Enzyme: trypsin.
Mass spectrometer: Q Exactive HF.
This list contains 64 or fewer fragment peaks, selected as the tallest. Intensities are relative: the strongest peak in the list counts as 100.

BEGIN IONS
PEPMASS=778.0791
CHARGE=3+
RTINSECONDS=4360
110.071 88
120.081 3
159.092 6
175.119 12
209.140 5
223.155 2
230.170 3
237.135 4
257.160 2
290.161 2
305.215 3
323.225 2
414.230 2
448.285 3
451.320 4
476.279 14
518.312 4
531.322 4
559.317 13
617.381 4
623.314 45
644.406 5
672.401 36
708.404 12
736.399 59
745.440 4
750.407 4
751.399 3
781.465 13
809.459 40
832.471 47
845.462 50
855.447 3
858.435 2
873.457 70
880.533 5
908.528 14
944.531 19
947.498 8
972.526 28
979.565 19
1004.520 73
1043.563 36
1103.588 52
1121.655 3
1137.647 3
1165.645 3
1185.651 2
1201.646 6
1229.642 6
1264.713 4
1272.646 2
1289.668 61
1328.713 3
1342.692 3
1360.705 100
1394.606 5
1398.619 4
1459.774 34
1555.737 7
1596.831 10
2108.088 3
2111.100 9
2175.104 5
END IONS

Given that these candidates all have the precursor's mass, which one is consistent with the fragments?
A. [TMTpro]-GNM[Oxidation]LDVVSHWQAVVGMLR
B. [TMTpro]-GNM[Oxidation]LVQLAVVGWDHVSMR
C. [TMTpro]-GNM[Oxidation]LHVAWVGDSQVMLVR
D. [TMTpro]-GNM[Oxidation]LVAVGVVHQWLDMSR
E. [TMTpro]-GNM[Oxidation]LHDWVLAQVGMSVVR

C, which is [TMTpro]-GNM[Oxidation]LHVAWVGDSQVMLVR. Matched ions (b and y): 7 for A, 6 for B, 21 for C, 6 for D and 8 for E.

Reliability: almost certain
Fragment matches: {"immonium H": 110.071, "immonium W": 159.092, "y_1": 175.119, "internal-HV-CO": 209.140, "internal-HV": 237.135, "y_2-NH3": 257.160, "tag ion": 305.215, "a_2": 448.285, "b_2": 476.279, "y_4": 518.312, "b_3-CH4SO": 559.317, "y_5": 617.381, "b_3": 623.314, "b_4-CH4SO": 672.401, "a_4": 708.404, "b_4": 736.399, "y_6": 745.440, "b_5-CH4SO": 809.459, "y_7": 832.471, "a_5": 845.462, "b_13 2+": 858.435, "b_5": 873.457, "b_6-CH4SO": 908.528, "a_6": 944.531, "y_8": 947.498, "b_6": 972.526, "b_7-CH4SO": 979.565, "y_9": 1004.520, "b_7": 1043.563, "y_10": 1103.588, "b_8-CH4SO": 1165.645, "a_8": 1201.646, "b_8": 1229.642, "b_9-CH4SO": 1264.713, "y_11-NH3": 1272.646, "y_11": 1289.668, "b_9": 1328.713, "y_12-H2O": 1342.692, "y_12": 1360.705, "y_13": 1459.774, "y_14": 1596.831}